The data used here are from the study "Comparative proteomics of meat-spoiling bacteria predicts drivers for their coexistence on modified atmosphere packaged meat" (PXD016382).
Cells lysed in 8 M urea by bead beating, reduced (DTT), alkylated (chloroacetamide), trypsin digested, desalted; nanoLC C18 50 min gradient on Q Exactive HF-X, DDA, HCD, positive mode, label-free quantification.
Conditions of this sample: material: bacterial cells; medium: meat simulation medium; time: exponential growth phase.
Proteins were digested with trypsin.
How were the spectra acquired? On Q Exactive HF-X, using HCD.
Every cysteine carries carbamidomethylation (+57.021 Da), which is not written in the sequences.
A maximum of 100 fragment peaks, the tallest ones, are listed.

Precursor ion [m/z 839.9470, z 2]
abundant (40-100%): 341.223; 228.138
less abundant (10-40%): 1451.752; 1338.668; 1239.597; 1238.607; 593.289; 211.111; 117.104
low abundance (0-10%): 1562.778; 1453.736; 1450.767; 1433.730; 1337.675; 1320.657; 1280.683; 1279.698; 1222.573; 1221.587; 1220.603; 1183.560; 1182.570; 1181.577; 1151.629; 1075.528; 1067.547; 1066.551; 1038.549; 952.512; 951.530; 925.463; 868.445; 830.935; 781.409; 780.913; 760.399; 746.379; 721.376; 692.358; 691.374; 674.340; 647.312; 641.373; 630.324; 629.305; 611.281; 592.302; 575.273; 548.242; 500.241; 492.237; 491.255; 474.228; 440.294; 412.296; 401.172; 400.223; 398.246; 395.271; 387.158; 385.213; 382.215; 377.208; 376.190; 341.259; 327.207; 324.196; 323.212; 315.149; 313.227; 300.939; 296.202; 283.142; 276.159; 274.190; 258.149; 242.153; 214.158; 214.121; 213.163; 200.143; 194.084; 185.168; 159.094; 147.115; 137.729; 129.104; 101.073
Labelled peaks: {"y1": 147.115, "y2": 276.159, "y3": 377.208, "y4": 492.237, "y5": 593.289, "y6": 692.358, "y8": 952.512, "y9": 1067.547, "y10": 1182.570, "y11": 1239.597, "y12": 1338.668, "y13": 1451.752, "b2": 228.138, "b3": 341.223, "b4": 440.294, "y1-18": 129.104, "y2-18": 258.149, "y4-18": 474.228, "y5-18": 575.273, "y6-18": 674.340, "y11-18": 1221.587, "y11-17": 1222.573, "y12-18": 1320.657, "y13-18": 1433.730, "y14-17": 1562.778, "y14-18(2+)": 781.409, "b2-17": 211.111, "b3-18": 323.212, "b3-17": 324.196, "a2": 200.143, "a3": 313.227, "a4": 412.296, "parent-18(2+)": 830.935, "LV-28 internal": 185.168, "LV internal": 213.163, "QL-28 internal": 214.158, "QL internal": 242.153, "DLF internal": 376.190, "LVGD internal": 385.213, "VGDD internal": 387.158, "QLVG internal": 398.246, "GDDL internal": 401.172, "immonium Q": 101.073}
Proposed sequence: VQLVGDDLFVTN(deam)TEK, probability 0.95
Modifications: deamidation on N12
Chemical formula: C74H119N17O27
Theoretical neutral mass: 1677.8461 Da
Mass error: +19.8 ppm
Cleavages seen: 12 of 14
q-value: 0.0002
Neutral mass: 1677.879 Da
Residues whose order the peaks leave open: V1-Q2, L8-F9